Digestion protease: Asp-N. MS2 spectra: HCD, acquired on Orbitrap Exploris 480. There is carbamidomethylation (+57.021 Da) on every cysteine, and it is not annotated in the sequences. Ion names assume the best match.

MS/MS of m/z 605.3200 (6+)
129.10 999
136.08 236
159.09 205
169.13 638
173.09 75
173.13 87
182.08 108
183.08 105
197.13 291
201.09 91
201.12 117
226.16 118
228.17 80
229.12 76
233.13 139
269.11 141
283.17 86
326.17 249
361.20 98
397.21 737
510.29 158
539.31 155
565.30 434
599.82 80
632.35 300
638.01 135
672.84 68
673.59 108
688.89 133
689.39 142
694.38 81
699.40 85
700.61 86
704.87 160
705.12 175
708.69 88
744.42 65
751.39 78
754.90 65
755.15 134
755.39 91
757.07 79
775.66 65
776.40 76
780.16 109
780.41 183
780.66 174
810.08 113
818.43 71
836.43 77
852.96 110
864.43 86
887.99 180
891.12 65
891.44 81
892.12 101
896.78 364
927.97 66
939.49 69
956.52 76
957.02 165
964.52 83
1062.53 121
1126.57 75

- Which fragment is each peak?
  136.08 immonium Y | 159.09 immonium W | 169.13 a2 | 173.09 internal EA-CO | 173.13 internal TV-CO | 182.08 y1 | 183.08 internal EA-H2O | 197.13 b2 | 201.09 internal EA | 201.12 internal TV | 226.16 internal KP | 228.17 internal VK | 229.12 internal VE | 269.11 y2 | 326.17 b3 | 397.21 b4 | 510.29 b5 | 539.31 y9++ | 565.30 y5 | 632.35 y10++ | 638.01 y16+++ | 688.89 y11++ | 689.39 y11++ isotope | 694.38 b7-H2O | 810.08 y20+++ | 836.43 y7 | 864.43 y21+++ | 887.99 y15++ | 896.78 y22+++ | 939.49 y23+++ | 956.52 y16++ | 957.02 y16++ isotope | 964.52 y8

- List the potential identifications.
  PVEALTTVKPYCNEIHAQAQLWLKRDPKASY
Probability: 99%
Could also be: n/a

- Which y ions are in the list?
  y1, y2, y5, y7, y8, y9, y10, y11, y15, y16, y20, y21, y22 and y23.

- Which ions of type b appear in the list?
  b2, b3, b4 and b5.